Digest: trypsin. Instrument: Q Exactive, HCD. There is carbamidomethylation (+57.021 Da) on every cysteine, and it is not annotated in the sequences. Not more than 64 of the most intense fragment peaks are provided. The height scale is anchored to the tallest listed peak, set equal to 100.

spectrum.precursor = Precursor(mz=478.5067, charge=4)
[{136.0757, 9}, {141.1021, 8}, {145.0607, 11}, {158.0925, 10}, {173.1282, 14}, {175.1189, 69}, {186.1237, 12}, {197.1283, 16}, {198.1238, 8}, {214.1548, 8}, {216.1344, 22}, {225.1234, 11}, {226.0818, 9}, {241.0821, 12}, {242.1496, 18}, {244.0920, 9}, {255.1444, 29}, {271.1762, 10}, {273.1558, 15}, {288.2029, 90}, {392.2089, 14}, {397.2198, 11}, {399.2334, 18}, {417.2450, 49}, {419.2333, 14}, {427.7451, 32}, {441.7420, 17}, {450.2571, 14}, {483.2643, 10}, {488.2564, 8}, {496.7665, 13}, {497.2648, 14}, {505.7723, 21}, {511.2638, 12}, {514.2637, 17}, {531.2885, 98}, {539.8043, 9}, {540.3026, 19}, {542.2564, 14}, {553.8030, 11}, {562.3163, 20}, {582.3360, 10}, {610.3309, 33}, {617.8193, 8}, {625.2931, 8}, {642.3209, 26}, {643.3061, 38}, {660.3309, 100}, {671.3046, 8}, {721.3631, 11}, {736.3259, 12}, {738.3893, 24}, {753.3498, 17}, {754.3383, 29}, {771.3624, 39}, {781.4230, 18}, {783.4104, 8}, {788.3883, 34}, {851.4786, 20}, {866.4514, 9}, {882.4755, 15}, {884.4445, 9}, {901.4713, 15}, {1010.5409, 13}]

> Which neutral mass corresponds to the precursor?
It comes to 1909.998 Da, via (m/z − 1.00728) × 4.

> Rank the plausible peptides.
{"GSKPGK(gg)NVQLQENEIR": 0.90, "GSK(gg)PGKNVQLQENEIR": 0.05}
The site of the modification is ambiguous.

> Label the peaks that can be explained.
145.0607 [b2], 158.0925 [y1-NH3], 175.1189 [y1], 198.1238 [internal SK-H2O], 214.1548 [internal QL-CO], 216.1344 [internal SK], 226.0818 [internal EN-H2O], 242.1496 [internal QL], 244.0920 [internal EN], 255.1444 [b3-H2O], 271.1762 [y2-NH3], 273.1558 [b3], 288.2029 [y2], 392.2089 [b7++], 397.2198 [internal PGK(gg)], 399.2334 [y3-H2O], 417.2450 [y3], 441.7420 [b8++], 496.7665 [b9-H2O++], 497.2648 [b9-H2O++ M+1], 505.7723 [b9++], 511.2638 [internal PGK(gg)N], 514.2637 [y4-NH3], 531.2885 [y4], 553.8030 [b10-NH3++], 562.3163 [b10++], 610.3309 [internal PGK(gg)NV], 642.3209 [y5-H2O], 643.3061 [y5-NH3], 660.3309 [y5], 738.3893 [internal PGK(gg)NVQ], 771.3624 [y6-NH3], 783.4104 [b7], 788.3883 [y6], 882.4755 [b8], 884.4445 [y7-NH3], 901.4713 [y7], 1010.5409 [b9]

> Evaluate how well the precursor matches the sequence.
From the calculated m/z, 478.5065, an error of +0.4 ppm follows.

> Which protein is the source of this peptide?
Serine/threonine-protein phosphatase PP1-gamma catalytic subunit (Ppp1cc, P63087), residues 21 to 36.

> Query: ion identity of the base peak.
That peak, m/z 660.3309, is y5: the last 5 residues (ENEIR), charge 1+.

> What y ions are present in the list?
y1, y2, y3, y4, y5, y6 and y7.